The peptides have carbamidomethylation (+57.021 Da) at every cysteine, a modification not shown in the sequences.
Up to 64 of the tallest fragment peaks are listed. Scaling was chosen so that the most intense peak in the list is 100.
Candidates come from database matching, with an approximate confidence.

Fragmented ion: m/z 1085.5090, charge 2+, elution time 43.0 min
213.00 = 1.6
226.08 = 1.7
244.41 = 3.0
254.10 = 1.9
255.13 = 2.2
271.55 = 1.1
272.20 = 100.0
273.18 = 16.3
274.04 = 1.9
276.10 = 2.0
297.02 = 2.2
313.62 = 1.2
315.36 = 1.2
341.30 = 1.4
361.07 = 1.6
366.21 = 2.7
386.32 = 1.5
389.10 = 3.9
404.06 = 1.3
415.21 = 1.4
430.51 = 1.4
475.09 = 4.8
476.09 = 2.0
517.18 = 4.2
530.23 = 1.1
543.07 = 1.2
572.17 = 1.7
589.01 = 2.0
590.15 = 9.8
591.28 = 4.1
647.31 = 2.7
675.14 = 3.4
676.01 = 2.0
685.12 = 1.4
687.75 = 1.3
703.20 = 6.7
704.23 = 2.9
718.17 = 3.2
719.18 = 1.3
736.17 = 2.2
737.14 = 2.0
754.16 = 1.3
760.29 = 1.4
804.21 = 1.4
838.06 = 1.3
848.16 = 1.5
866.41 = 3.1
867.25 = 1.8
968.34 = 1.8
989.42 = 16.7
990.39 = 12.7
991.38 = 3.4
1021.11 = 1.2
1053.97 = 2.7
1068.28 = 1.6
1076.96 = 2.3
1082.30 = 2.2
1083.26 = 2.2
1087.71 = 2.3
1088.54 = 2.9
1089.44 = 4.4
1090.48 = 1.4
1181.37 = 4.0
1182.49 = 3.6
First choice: ADKCDIYTDVPGVFTTDPR
Chance of being right: 99%
Modified residues: only the fixed ones
Molecular formula: C94H144N24O33S
Monoisotopic mass: 2169.0048 Da
Precursor error: -0.6 ppm
Bond coverage: 8 of 18
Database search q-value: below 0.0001
Protein match: Aspartokinase 2 (lysC, P08495)
Protein positions: 166-184
Ions assigned:
y2: 272.20
y9: 989.42
y9 isotope: 990.39
b5: 590.15
b6: 703.20
b4: 475.09
b5 isotope: 591.28
b10: 1181.37
b10 isotope: 1182.49
b7: 866.41
y10: 1088.54
b6 isotope: 704.23
y6: 736.17
b9: 1082.30
b3-H2O: 297.02
y2-NH3: 255.13
b4 isotope: 476.09
b7 isotope: 867.25

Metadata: organism=Bacillus subtilis subsp. subtilis NCIB 3610 = ATCC 6051 = DSM 10. Conditions of this sample: strain: NCIB 3610; material: pellicle biofilm cells; time: 32 h. Digested with trypsin. Peptides were fragmented with HCD. The fragment scans are low resolution (about ±0.5 m/z).